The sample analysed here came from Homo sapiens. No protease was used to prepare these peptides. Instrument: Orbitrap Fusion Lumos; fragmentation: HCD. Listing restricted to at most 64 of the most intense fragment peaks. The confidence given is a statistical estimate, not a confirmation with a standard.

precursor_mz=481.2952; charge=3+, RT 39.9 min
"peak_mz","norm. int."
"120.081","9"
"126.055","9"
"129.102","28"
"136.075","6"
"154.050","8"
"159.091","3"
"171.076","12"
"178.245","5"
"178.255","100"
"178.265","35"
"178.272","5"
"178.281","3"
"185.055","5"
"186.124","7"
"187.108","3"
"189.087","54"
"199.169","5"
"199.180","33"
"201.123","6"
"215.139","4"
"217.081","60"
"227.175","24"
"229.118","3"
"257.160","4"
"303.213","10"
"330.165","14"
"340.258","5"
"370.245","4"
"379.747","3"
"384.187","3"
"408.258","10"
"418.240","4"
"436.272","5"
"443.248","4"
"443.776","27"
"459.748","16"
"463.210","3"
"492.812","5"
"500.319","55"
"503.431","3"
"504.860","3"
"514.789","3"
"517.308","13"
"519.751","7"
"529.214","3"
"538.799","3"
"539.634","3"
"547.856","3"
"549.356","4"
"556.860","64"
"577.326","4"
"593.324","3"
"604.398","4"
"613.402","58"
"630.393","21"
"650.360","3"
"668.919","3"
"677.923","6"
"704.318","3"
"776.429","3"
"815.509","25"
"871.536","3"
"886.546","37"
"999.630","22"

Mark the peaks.
y2 +RK (303.213); y3 +D (418.240); y4 +V (517.308); y5 +L (630.393); y6^2+ +K (379.747); y7 +G (815.509); y7^2+ (408.258); y8 +A (886.546); y8^2+ (443.776); y9 +I (999.630); y9^2+ (500.319); y10^2+ +I (556.860); y11^2+ +I (613.402); y12^2+ +E (677.923); b2 +SE (217.081); b3 +I (330.165); b4 +I (443.248); y1-H2O (129.102); y10-H2O^2+ (547.856); y11-H2O^2+ (604.398); y12-H2O^2+ (668.919); a2 (189.087); internal GK (186.124); internal II-CO (199.180); internal II (227.175); internal AGK (257.160); internal III (340.258); internal IAGK (370.245)

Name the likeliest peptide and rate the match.
1. SEIIIAGKLVDRK	high

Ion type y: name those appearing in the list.
y2, y3, y4, y5, y6, y7, y8, y9, y10, y11 and y12.